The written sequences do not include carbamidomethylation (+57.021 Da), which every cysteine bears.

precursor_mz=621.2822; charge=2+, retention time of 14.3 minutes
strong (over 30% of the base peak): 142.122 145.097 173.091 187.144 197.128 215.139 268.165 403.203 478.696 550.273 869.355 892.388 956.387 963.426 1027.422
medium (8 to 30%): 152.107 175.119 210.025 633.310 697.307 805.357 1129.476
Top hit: LTASGDM[Oxidation]FNNR, 0.50; alternatively ITASGDM[Oxidation]FNNR, 0.50
I/L variants: identical fragment masses.
Measured neutral mass: 1240.550 Da
Annotated peaks (best match):
- int TA-CO, 145.097
- int TA, 173.091
- y1, 175.119
- a2, 187.144
- b2-H2O, 197.128
- b2, 215.139
- b3-H2O, 268.165
- y3, 403.203
- y8++, 478.696
- y4, 550.273
- y5-CH4SO, 633.310
- y5, 697.307
- y7-CH4SO, 805.357
- y7, 869.355
- y8-CH4SO, 892.388
- y8, 956.387
- y9-CH4SO, 963.426
- y9, 1027.422

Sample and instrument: Experimental condition: material: biological traces on historical clothing; extract: SDS-PAGE single band, trypsin digest. Digestion: trypsin. The instrument used was Orbitrap Astral.